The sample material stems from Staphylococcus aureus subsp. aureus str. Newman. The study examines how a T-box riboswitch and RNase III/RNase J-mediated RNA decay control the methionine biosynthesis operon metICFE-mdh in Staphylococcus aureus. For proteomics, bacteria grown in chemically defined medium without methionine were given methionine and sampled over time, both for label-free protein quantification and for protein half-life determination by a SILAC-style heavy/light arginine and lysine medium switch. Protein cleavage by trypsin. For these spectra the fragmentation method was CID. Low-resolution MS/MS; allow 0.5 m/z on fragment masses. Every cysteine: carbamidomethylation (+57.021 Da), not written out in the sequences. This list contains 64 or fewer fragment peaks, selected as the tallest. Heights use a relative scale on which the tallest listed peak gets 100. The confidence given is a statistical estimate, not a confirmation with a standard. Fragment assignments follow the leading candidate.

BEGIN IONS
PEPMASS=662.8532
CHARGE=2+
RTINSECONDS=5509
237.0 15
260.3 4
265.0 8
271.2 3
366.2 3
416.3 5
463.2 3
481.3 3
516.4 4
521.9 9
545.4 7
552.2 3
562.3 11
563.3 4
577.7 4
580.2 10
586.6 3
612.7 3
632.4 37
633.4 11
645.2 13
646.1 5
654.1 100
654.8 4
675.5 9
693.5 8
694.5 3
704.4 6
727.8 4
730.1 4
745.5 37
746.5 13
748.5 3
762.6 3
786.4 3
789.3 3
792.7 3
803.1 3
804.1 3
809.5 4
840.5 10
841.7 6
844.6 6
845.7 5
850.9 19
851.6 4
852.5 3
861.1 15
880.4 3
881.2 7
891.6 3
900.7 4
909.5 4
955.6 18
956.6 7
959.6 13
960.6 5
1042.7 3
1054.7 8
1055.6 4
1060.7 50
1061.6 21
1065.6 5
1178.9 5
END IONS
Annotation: 237.0 a2 | 260.3 y2 | 265.0 b2 | 366.2 b3 | 416.3 y4 | 463.2 b4-H2O | 481.3 b4 | 521.9 y10-H2O²⁺ | 545.4 y5 | 562.3 b5-H2O | 580.2 b5 | 632.4 y6 | 633.4 y6 M+1 | 654.1 p-H2O²⁺ | 675.5 b6-H2O | 693.5 b6 | 694.5 b6 M+1 | 745.5 y7 | 746.5 y7 M+1 | 844.6 y8 | 909.5 b8 | 959.6 y9 | 960.6 y9 M+1 | 1042.7 y10-H2O | 1060.7 y10 | 1061.6 y10 M+1 | 1065.6 b10
Best match: TYTDVLSEGVIK
Posterior probability: 0.99
Modified residues: none
Precursor mass error: -0.3 ppm
Bonds covered: 8 of 11
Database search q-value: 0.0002
Species: Staphylococcus aureus
Measured neutral mass: 1323.692 Da